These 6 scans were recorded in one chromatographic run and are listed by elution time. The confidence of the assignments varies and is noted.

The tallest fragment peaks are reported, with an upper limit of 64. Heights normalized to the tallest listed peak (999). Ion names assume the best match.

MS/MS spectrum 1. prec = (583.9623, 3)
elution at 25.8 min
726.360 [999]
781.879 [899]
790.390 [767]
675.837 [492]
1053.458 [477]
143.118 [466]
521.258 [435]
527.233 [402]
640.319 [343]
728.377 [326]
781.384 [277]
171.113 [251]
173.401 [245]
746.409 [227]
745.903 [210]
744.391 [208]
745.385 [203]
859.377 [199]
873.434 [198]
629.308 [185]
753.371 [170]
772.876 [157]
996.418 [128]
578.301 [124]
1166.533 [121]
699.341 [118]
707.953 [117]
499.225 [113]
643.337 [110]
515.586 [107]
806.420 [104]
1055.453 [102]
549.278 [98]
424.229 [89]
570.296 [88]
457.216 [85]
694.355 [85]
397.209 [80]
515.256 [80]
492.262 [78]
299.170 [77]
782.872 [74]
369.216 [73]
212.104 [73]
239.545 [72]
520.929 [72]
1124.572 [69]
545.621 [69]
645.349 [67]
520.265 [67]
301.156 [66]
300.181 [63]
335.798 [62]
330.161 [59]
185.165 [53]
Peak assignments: 457.216 -> y4, 570.296 -> y5 +L, 699.341 -> y6 +E, 859.377 -> y7 +C(+57.02), 996.418 -> y8 +H, 1053.458 -> y9 +G, 527.233 -> y9(2+), 1166.533 -> y10 +I, 640.319 -> y11(2+) +L, 675.837 -> y12(2+) +A, 726.360 -> y13(2+) +T, 790.390 -> y14(2+) +Q, 171.113 -> b2 +AV, 299.170 -> b3 +Q, 781.384 -> y14-H2O(2+), 781.879 -> y14-NH3(2+), 143.118 -> a2
Best match: AVQTALIGHC(+57.02)ELQGN(-17.03)R (confidence 0.50) / AVQTALIGHC(+57.02)ELQ(-17.03)GNR (confidence 0.20) / other (confidence 0.30)
Same sequence; the site is what is uncertain.

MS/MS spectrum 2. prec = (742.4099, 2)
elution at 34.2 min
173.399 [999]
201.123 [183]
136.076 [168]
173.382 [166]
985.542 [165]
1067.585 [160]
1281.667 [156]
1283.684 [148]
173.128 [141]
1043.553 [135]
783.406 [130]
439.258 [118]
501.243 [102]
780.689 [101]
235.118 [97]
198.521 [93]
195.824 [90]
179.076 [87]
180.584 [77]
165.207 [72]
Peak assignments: 985.542 -> y9, 1283.684 -> y12 +ANL, 201.123 -> b2 +SL, 1067.585 -> b10, 1281.667 -> b12 +VD, 173.128 -> a2
Best match: SLANLSRPVEVDAL (confidence 0.90)
Mass error: +0.7 ppm | Explained intensity: 28% | Bonds covered: 4 of 13 | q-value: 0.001 | From protein: NADP oxidoreductase coenzyme F420-dependent (FEAC_02600, A0A0D8FX97) | Location: 142-155

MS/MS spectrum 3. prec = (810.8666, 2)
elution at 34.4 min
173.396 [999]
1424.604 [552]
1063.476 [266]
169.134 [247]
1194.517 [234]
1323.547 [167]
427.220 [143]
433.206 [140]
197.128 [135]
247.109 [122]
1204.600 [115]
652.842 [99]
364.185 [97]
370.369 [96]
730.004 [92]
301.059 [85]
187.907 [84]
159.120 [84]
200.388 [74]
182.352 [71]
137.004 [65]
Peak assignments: 1063.476 -> y8, 1194.517 -> y9 +M, 1323.547 -> y10 +E, 1424.604 -> y11 +T, 197.128 -> b2 +PV, 427.220 -> b4 +TE, 169.134 -> a2
Best match: PVTEMSEENYFFK (confidence 0.90)
Mass error: +0.5 ppm | Explained intensity: 44% | Bonds covered: 4 of 12 | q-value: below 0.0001 | From protein: Methionine--tRNA ligase (metG, A0A0D8FYT4) | Location: 150-162

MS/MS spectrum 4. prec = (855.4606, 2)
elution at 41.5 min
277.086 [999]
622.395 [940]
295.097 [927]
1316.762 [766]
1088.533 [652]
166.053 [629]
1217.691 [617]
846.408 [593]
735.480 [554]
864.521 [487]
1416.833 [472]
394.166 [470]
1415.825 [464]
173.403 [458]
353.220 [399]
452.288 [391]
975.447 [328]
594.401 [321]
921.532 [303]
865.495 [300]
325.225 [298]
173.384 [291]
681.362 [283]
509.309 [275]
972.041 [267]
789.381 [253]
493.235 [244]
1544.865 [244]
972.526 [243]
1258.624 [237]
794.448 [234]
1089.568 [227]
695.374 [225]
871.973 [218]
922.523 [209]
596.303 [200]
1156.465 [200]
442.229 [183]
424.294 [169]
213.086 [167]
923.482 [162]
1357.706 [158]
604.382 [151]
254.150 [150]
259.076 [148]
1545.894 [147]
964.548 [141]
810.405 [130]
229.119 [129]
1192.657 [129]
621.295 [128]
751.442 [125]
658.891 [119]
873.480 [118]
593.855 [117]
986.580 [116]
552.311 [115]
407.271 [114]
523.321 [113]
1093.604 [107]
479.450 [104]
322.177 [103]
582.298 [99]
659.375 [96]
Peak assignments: 166.053 -> y1 +M(+15.99), 295.097 -> y2 +E, 394.166 -> y3 +V, 493.235 -> y4 +V, 621.295 -> y5 +Q, 789.381 -> y7 +PA, 846.408 -> y8 +G, 975.447 -> y9 +E, 1088.533 -> y10 +I, 1258.624 -> y12 +GI, 1357.706 -> y13 +V, 254.150 -> b3 +GPV, 353.220 -> b4 +V, 452.288 -> b5 +V, 509.309 -> b6 +G, 622.395 -> b7 +I, 735.480 -> b8 +I, 864.521 -> b9 +E, 921.532 -> b10 +G, 1217.691 -> b13 +PAQ, 1316.762 -> b14 +V, 1415.825 -> b15 +V, 1544.865 -> b16 +E, 277.086 -> y2-H2O, 604.382 -> b7-H2O, 325.225 -> a4, 424.294 -> a5, 594.401 -> a7, 229.119 -> int VE, 1416.833 -> b15 iso1
Best match: GPVVVGIIEGPAQVVEM(+15.99) (confidence 0.99)
Mass error: -0.2 ppm | Explained intensity: 68% | Bonds covered: 13 of 16 | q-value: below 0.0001 | From protein: Nucleoside diphosphate kinase (ndk, A0A0D8FYY3) | Location: 68-84

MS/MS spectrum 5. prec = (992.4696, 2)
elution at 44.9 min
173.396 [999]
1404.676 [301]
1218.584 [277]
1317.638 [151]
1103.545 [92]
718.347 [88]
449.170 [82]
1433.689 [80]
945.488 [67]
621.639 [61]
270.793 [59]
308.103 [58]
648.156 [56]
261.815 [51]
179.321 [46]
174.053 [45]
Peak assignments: 718.347 -> y5, 945.488 -> y7 +NL, 1103.545 -> y9 +AS, 1218.584 -> y10 +D, 1317.638 -> y11 +V, 1404.676 -> y12 +S, 449.170 -> b4-H2O
Best match: DYSTLSVDASNLWEN(+0.98)IR (confidence 0.70) / DYSTLSVDASN(+0.98)LWENIR (confidence 0.10) / other (confidence 0.20)
Same sequence; the site is what is uncertain.

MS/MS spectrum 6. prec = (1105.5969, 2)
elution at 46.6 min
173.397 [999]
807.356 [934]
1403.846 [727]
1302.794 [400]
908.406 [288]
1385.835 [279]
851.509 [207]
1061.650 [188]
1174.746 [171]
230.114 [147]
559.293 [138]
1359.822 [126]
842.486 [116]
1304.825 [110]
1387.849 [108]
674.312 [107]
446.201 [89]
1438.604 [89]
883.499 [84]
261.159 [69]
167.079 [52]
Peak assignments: 807.356 -> y8, 908.406 -> y9 +T, 261.159 -> b2 +FL, 851.509 -> b7, 1061.650 -> b9 +PI, 1174.746 -> b10 +L, 1302.794 -> b11 +Q, 1403.846 -> b12 +T, 1385.835 -> b12-H2O, 842.486 -> b16-H2O(2+), 230.114 -> int QT, 446.201 -> int PGSGF, 559.293 -> int PGSGFI
Best match: FLLLLNHPILQTPGSGFIDD (confidence 0.90)
Mass error: +0.4 ppm | Explained intensity: 69% | Bonds covered: 6 of 19 | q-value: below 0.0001 | From protein: Ubiquinone/menaquinone biosynthesis C-methyltransferase UbiE (ubiE2, A0A0D8FUA6) | Location: 145-164

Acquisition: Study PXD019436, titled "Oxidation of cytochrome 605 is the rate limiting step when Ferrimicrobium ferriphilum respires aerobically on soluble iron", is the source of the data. Source species: Ferrimicrobium acidiphilum DSM 19497. Sample details: run type: fraction series; strain: DSM 19497; material: cells; fraction: basic reverse phase fraction 09. Proteins were subjected to digestion with trypsin. Acquired on Orbitrap Fusion with HCD.